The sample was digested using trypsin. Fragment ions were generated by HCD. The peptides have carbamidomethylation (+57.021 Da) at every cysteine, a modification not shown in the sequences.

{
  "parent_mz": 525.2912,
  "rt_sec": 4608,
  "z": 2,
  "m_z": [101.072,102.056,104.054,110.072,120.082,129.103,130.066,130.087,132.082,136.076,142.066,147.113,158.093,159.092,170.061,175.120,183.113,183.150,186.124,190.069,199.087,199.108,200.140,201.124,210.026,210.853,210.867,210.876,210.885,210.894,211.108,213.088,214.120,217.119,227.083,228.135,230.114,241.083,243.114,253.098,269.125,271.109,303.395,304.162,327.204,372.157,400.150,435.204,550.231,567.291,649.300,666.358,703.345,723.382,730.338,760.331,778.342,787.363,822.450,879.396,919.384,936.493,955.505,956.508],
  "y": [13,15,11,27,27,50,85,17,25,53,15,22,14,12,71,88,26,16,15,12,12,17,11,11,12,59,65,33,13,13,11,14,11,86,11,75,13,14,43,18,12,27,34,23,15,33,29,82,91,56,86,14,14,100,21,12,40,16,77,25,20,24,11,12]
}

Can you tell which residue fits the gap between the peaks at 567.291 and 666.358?
It works out to 99.067, which fits valine (V) (residue mass 99.068).

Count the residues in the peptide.
The peptide is 10 residues long.

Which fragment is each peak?
m/z 175.12: y1 +R
m/z 567.29: y5
m/z 666.36: y6 +V
m/z 723.38: y7 +G
m/z 822.45: y8 +V
m/z 936.49: y9 +N
m/z 228.14: b2 +IN
m/z 327.20: b3 +V
m/z 158.09: y1-NH3
m/z 211.11: b2-NH3
m/z 200.14: a2
m/z 136.08: imm(Y)

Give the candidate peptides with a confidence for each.
INVGVATYGR
Probability correct: 99%
Close rivals: -

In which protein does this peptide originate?
Imaginal disk growth factor 6 (Idgf6, Q23997), residues 302 to 311.

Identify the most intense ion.
The identity of the m/z 723.382 peak is y7: the last 7 residues (GVATYGR), charge 1+.

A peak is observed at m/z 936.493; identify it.
At m/z 936.493 the ion is y9, which denotes the last 9 residues (NVGVATYGR), charge 1+.

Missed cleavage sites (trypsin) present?
The peptide contains none.